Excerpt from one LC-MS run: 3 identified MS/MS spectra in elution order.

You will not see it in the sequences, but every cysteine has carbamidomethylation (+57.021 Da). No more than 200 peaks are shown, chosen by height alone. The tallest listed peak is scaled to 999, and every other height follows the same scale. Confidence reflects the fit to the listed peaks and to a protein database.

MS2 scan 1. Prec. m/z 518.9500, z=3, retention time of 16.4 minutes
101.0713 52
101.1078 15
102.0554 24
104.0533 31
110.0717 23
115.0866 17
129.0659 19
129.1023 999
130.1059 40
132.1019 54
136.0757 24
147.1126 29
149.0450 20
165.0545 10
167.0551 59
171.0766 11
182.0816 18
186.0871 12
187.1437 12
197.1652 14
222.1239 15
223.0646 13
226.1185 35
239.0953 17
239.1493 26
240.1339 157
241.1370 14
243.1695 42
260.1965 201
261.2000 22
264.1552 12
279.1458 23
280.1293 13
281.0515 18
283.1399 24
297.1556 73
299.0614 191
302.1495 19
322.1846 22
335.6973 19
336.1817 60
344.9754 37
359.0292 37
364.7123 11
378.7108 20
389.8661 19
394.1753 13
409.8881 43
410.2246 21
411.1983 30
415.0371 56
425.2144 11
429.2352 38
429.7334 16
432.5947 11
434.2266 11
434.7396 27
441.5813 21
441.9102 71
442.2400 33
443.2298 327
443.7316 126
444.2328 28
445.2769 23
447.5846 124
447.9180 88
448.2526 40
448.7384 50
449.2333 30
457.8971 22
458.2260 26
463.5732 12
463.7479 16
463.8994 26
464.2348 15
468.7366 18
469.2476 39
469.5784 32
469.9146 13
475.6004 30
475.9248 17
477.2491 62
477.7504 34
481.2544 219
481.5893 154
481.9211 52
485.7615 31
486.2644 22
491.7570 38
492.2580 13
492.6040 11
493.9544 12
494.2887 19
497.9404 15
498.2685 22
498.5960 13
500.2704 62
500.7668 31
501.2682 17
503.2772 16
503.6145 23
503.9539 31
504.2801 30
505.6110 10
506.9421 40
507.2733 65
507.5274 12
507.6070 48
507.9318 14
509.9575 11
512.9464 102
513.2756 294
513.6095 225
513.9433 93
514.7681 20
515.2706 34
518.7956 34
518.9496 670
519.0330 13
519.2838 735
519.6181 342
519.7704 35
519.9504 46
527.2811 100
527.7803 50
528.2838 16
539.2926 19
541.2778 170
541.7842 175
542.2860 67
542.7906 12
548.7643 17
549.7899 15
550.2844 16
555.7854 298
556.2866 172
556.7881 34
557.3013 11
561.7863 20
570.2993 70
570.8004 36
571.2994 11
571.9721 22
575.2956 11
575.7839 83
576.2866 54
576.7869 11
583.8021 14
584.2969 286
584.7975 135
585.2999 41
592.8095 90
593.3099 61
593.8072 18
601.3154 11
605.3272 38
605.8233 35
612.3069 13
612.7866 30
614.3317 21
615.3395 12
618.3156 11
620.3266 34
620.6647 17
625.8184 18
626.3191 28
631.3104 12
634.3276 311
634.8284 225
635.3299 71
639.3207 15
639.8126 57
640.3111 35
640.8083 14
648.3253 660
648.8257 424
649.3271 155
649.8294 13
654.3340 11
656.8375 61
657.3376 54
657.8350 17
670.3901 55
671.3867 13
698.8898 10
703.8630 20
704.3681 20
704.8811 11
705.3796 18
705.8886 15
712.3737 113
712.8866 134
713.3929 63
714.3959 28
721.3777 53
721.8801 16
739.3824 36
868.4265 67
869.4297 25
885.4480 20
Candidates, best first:
1. VDRRGTAEPQGQKL (99%)
Backbone bonds with an ion: 9 of 13 | Stretches of unproven order: V1-D2, G5-A7
Annotated peaks:
101.0713	immonium Q
101.1078	immonium K
102.0554	immonium E
132.1019	y1
243.1695	y2-17
260.1965	y2
261.2000	y2 isotope
264.1552	b4^2+
283.1399	internal PQG
335.6973	y6^2+
378.7108	b7^2+
411.1983	internal PQGQ
434.2266	b8-18^2+
442.2400	internal QGQK
443.2298	b8^2+
443.7316	b8^2+ isotope
444.2328	b8^2+ 2nd isotope
445.2769	y4
447.5846	y12^3+
447.9180	y12^3+ isotope
448.2526	y12^3+ 2nd isotope
491.7570	b9^2+
492.2580	b9^2+ isotope
512.9464	parent-18^3+
513.2756	parent-17^3+
513.6095	parent-17^3+ isotope
513.9433	parent-17^3+ 2nd isotope
514.7681	y10^2+
518.9496	parent^3+
519.2838	parent^3+ isotope
519.6181	parent^3+ 2nd isotope
519.9504	parent^3+ 3rd isotope
539.2926	internal PQGQK
555.7854	b10^2+
556.2866	b10^2+ isotope
556.7881	b10^2+ 2nd isotope
575.2956	b11-18^2+
575.7839	b11-17^2+
576.2866	b11-17^2+ isotope
576.7869	b11-17^2+ 2nd isotope
584.2969	b11^2+
584.7975	b11^2+ isotope
585.2999	b11^2+ 2nd isotope
639.3207	b12-18^2+
639.8126	b12-17^2+
640.3111	b12-17^2+ isotope
640.8083	b12-17^2+ 2nd isotope
648.3253	b12^2+
648.8257	b12^2+ isotope
649.3271	b12^2+ 2nd isotope
649.8294	b12^2+ 3rd isotope
670.3901	y6
703.8630	b13-17^2+
704.3681	b13-17^2+ isotope
712.3737	b13^2+
739.3824	b7-17
868.4265	b8-17
869.4297	b8-17 isotope
885.4480	b8

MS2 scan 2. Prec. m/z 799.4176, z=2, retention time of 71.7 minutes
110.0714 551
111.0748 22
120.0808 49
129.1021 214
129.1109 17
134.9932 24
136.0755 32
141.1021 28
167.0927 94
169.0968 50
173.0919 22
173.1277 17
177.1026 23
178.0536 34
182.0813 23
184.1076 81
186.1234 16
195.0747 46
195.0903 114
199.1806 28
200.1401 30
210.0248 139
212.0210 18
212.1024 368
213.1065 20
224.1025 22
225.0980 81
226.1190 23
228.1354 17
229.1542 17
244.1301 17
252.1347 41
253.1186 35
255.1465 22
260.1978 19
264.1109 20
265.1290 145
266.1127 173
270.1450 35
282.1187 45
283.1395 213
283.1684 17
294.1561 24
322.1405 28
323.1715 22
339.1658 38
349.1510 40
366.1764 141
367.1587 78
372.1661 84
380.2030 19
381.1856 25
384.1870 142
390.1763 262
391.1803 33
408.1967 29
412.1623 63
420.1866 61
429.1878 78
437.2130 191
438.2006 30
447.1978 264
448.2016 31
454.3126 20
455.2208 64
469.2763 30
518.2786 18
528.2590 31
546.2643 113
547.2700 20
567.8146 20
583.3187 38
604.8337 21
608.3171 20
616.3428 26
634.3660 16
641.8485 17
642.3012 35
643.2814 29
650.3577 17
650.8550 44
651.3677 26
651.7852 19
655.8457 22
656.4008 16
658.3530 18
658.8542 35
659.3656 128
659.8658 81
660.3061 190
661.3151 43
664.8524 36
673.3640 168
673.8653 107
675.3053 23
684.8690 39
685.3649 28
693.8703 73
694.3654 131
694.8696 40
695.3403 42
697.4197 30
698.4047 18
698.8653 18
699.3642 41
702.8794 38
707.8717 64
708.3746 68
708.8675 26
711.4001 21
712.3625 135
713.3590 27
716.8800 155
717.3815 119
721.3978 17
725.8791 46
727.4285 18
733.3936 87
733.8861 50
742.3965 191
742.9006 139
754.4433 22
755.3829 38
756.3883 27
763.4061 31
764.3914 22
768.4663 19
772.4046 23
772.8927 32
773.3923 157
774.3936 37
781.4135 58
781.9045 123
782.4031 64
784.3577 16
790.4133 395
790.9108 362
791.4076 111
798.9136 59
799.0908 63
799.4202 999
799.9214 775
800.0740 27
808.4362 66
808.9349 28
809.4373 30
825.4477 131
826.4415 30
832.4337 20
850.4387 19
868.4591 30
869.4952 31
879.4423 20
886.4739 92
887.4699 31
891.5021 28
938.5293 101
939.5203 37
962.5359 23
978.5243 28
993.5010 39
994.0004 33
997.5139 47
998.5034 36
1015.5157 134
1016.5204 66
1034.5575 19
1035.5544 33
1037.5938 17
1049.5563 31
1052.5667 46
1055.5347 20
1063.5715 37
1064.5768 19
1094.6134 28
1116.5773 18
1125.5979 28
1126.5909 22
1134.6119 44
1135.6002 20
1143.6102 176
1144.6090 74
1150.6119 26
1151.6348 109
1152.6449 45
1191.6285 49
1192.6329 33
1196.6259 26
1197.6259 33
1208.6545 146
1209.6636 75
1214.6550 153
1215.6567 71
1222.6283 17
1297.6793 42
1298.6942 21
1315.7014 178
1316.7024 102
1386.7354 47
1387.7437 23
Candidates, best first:
1. NPATAKEIINVGHSF (99%)
Backbone bonds with an ion: 14 of 14 | Stretches of unproven order: none
Annotated peaks:
110.0714	immonium H
111.0748	immonium H isotope
120.0808	immonium F
141.1021	internal PA-28
169.0968	internal PA
173.0919	internal AT
184.1076	a2
195.0747	b2-17
200.1401	internal AK
212.1024	b2
213.1065	b2 isotope
225.0980	internal HS
226.1190	internal ATA-18
228.1354	internal IN
244.1301	internal ATA
252.1347	internal PAT-18
253.1186	y2
255.1465	a3
264.1109	internal GHS-18
265.1290	b3-18
266.1127	b3-17
270.1450	internal PAT
282.1187	internal GHS
283.1395	b3
294.1561	internal VGH
366.1764	b4-18
367.1587	b4-17
372.1661	y3-18
381.1856	internal VGHS
384.1870	b4
390.1763	y3
391.1803	y3 isotope
408.1967	internal NVGH
429.1878	y4-18
437.2130	b5-18
438.2006	b5-17
447.1978	y4
448.2016	y4 isotope
455.2208	b5
469.2763	internal PATAK
518.2786	b10-17^2+
528.2590	y5-18
546.2643	y5
547.2700	y5 isotope
567.8146	b11-17^2+
583.3187	b6
604.8337	b12^2+
642.3012	y6-18
643.2814	y6-17
658.3530	y12^2+
660.3061	y6
661.3151	y6 isotope
664.8524	b13-17^2+
673.3640	b13^2+
673.8653	b13^2+ isotope
684.8690	y13-18^2+
685.3649	y13-18^2+ isotope
693.8703	y13^2+
695.3403	b7-17
707.8717	b14-18^2+
708.3746	b14-17^2+
712.3625	b7
716.8800	b14^2+
717.3815	b14^2+ isotope
733.3936	y14-18^2+
733.8861	y14-17^2+
742.3965	y14^2+
742.9006	y14^2+ isotope
755.3829	y7-18
756.3883	y7-18 isotope
773.3923	y7
774.3936	y7 isotope
790.4133	parent-18^2+
790.9108	parent-18^2+ isotope
791.4076	parent-18^2+ 2nd isotope
799.4202	parent^2+
799.9214	parent^2+ isotope
825.4477	b8
868.4591	y8-18
886.4739	y8
887.4699	y8 isotope
938.5293	b9
997.5139	y9-18
998.5034	y9-17
1015.5157	y9
1016.5204	y9 isotope
1034.5575	b10-18
1035.5544	b10-17
1052.5667	b10
1125.5979	y10-18
1134.6119	b11-17
1143.6102	y10
1144.6090	y10 isotope
1151.6348	b11
1152.6449	b11 isotope
1191.6285	b12-17
1192.6329	b12-17 isotope
1196.6259	y11-18
1197.6259	y11-17
1208.6545	b12
1209.6636	b12 isotope
1214.6550	y11
1215.6567	y11 isotope
1297.6793	y12-18
1315.7014	y12
1316.7024	y12 isotope
1386.7354	y13
1387.7437	y13 isotope

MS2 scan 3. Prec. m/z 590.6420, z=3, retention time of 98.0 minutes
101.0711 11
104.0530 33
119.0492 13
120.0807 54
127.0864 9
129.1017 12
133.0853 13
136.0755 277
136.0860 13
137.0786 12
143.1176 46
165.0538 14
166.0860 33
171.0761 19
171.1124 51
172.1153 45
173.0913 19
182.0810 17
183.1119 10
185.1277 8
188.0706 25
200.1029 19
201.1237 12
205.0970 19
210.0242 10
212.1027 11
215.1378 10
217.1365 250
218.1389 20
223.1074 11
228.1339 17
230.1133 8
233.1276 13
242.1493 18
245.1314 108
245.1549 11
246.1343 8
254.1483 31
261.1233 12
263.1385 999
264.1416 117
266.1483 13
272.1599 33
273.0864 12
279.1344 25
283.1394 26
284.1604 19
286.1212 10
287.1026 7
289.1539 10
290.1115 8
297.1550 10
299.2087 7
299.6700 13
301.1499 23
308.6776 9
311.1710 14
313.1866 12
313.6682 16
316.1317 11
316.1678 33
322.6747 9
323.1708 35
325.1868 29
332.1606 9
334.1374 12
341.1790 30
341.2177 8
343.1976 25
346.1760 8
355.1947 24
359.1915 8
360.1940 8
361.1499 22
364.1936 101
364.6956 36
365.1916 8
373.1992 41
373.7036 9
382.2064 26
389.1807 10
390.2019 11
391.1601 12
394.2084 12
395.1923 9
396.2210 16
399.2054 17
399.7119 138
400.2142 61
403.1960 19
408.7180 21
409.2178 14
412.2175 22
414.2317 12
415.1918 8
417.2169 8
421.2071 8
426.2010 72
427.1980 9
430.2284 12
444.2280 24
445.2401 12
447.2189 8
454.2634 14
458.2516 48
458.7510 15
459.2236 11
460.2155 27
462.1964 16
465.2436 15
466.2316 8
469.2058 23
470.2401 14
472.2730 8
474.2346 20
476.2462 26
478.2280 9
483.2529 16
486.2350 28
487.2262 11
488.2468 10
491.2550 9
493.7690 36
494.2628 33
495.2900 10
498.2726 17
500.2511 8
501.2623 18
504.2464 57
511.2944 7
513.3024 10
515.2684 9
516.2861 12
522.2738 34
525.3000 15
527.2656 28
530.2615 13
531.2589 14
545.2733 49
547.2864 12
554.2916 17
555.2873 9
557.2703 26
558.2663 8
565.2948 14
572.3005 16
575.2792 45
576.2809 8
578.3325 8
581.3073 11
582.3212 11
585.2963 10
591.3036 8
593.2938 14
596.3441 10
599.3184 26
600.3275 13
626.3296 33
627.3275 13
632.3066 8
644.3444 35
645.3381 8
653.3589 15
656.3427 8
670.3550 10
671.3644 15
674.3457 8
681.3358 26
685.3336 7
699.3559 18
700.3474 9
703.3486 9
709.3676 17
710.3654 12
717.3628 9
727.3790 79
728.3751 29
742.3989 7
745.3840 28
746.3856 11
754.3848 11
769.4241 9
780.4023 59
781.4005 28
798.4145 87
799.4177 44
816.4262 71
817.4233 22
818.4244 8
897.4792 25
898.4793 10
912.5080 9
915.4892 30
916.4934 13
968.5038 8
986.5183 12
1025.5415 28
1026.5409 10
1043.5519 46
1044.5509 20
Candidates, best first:
1. MIAQTVTAVAGLTSYPF (99%)
Backbone bonds with an ion: 12 of 16 | Stretches of unproven order: M1-I2, A10-G11, L12-S14
Annotated peaks:
101.0711	immonium Q
104.0530	immonium M
120.0807	immonium F
136.0755	immonium Y
137.0786	immonium Y isotope
143.1176	internal AV-28
166.0860	y1
171.1124	internal AV
173.0913	internal TA
183.1119	internal TV-18
185.1277	internal IA
200.1029	internal AQ
201.1237	internal TV
212.1027	internal QT-18
215.1378	internal LT
217.1365	a2
218.1389	a2 isotope
228.1339	internal VAG
230.1133	internal QT
233.1276	internal YP-28
242.1493	internal AVA
245.1314	b2
246.1343	b2 isotope
254.1483	internal VTA-18
261.1233	internal YP
263.1385	y2
264.1416	y2 isotope
272.1599	internal VTA
283.1394	internal AQT-18
301.1499	internal AQT
313.1866	internal IAQ
316.1678	b3
341.2177	internal VAGL
343.1976	internal TAVA
359.1915	internal GLTS
414.2317	internal IAQT
426.2010	y3
427.1980	b4-17
430.2284	internal QTVT
444.2280	b4
527.2656	b5-18
545.2733	b5
626.3296	b6-18
627.3275	b6-18 isotope
644.3444	b6
727.3790	b7-18
745.3840	b7
746.3856	b7 isotope
798.4145	b8-18
799.4177	b8-18 isotope
816.4262	b8
817.4233	b8 isotope
818.4244	b8 2nd isotope
897.4792	b9-18
898.4793	b9-18 isotope
915.4892	b9
916.4934	b9 isotope
1043.5519	b11
1044.5509	b11 isotope

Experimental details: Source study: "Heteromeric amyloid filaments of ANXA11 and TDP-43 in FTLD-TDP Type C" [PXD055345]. The specimen is from Homo sapiens. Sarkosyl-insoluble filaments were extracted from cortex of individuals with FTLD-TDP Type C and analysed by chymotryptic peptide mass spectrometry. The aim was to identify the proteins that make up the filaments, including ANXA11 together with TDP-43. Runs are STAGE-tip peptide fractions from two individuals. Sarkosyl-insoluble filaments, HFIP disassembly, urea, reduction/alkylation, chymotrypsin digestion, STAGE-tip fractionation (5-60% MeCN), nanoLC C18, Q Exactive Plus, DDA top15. Conditions of this sample: material: prefrontal cortex, sarkosyl-insoluble filament extract; clinical group: FTLD-TDP type C; extract: sarkosyl-insoluble, chymotrypsin digest; fraction: 4. enzyme=chymotrypsin. The measurements used Q Exactive Plus as the mass spectrometer and HCD for fragmentation.